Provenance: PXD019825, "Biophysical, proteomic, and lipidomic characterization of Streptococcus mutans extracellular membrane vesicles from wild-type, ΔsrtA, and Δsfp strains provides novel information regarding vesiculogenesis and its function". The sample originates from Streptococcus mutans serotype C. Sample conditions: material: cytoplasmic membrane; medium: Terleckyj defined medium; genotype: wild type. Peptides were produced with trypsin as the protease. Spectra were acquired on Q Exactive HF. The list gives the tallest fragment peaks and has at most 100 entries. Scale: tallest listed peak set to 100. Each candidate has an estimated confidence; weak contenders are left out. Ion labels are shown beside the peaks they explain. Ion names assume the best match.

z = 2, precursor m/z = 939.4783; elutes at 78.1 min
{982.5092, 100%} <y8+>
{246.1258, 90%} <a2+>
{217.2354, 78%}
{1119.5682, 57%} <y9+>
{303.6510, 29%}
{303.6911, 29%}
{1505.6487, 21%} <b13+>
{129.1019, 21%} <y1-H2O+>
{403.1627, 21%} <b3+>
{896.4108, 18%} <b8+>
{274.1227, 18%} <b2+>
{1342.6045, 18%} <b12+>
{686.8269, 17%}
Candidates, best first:
  C[Carbamidomethyl]LEGSLVHPAYDYILK 0.90
Mods: carbamidomethylation on C1 | Elemental formula: C86H132N20O25S | Precursor error: +1.5 ppm | Bonds covered: 6 of 15 | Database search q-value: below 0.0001 | Protein: Glycine--tRNA ligase alpha subunit (glyQ, Q8CWY6) | Species: Streptococcus mutans | Measured neutral mass: 1876.942 Da | Residues whose order the peaks leave open: C1-L2, G4-V7, P9-D12, I14-K16